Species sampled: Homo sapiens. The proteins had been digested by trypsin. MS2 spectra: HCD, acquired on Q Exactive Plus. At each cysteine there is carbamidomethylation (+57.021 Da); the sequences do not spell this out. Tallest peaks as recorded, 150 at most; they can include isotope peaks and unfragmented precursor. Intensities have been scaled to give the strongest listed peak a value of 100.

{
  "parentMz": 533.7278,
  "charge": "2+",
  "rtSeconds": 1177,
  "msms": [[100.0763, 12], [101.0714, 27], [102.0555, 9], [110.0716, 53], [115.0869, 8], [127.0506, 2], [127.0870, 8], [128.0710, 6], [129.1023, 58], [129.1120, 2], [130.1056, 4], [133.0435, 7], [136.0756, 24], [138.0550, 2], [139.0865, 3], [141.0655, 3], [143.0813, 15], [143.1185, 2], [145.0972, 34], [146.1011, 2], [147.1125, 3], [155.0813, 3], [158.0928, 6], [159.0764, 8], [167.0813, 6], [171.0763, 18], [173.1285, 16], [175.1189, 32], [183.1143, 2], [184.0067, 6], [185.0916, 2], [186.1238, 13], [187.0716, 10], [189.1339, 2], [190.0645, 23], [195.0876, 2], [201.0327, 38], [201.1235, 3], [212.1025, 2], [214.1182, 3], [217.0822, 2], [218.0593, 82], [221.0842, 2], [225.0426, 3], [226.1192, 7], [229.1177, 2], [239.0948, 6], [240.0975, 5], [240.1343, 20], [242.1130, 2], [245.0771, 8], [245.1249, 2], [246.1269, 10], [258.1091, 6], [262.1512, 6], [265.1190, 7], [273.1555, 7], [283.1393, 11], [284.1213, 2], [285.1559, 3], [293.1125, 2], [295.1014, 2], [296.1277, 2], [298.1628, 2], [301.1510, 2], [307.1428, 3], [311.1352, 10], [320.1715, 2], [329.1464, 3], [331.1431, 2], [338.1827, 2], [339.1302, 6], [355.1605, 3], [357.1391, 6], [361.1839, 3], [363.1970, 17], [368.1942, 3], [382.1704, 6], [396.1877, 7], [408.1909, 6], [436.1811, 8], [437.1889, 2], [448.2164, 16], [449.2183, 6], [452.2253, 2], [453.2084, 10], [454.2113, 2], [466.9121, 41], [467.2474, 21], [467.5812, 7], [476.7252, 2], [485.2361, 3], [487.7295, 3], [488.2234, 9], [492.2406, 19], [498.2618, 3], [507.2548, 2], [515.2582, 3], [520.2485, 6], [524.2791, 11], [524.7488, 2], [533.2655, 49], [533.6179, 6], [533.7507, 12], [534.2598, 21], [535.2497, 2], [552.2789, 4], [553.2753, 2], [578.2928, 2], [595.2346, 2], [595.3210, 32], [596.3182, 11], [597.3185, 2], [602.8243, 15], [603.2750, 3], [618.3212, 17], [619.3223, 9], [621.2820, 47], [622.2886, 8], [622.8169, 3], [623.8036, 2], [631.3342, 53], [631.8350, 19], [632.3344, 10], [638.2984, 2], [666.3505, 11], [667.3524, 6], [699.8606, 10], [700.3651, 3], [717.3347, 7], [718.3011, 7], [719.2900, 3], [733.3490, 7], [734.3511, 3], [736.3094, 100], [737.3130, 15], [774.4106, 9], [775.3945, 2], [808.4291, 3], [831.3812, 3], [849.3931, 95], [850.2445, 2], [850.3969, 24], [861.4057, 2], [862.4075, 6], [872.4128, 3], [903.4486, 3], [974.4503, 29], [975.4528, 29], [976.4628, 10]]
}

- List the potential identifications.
  GCLDEETSR, 99%

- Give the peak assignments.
  102.0555: Imm-E, 129.1120: Imm-R, 133.0435: Imm-C(cam), 158.0928: y1-NH3, 175.1189: y1, 190.0645: a2, 218.0593: b2, 245.1249: y2-NH3, 262.1512: y2, 331.1431: b3, 363.1970: y3, 492.2406: y4, 603.2750: y5-H2O, 621.2820: y5, 622.2886: y5+i, 718.3011: y6-H2O, 719.2900: y6-NH3, 736.3094: y6, 737.3130: y6+i, 831.3812: y7-H2O, 849.3931: y7, 850.3969: y7+i

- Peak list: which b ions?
  b2 and b3.

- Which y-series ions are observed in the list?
  y1, y2, y3, y4, y5, y6 and y7.

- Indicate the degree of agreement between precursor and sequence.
  Computed m/z 533.7271, giving +1.3 ppm error.

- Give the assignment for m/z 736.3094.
  m/z 736.3094, ion y6, the last 6 residues (DEETSR), charge 1+.